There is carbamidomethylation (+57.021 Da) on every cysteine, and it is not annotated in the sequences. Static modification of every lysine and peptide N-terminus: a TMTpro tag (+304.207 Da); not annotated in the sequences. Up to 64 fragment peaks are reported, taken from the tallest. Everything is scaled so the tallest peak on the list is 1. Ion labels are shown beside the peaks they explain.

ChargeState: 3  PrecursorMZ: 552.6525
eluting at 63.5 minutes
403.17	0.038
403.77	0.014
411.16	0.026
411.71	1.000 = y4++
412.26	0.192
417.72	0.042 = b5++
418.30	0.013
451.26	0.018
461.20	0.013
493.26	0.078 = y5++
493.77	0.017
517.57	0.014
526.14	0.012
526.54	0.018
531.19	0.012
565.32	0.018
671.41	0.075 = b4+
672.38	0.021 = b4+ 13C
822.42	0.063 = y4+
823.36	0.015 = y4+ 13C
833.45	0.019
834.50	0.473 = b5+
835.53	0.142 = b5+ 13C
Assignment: GVPIYPCNK
Probability correct: 99%
PTMs: only the fixed ones
Calculated monoisotopic mass: 1654.9362 Da
Precursor mass error: -0.3 ppm
Explained intensity: 82%
Backbone bonds with an ion: 2 of 8
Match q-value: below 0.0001
Species: Streptomyces formicae

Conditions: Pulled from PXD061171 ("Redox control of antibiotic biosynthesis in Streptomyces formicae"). This sample is of Streptomyces formicae origin. Sample conditions: material: whole-cell biomass; medium: SFM agar; time: 5 days growth. Cleaved with trypsin. MS2 spectra: CID, acquired on Orbitrap Eclipse. The fragment scans are low resolution (about ±0.5 m/z).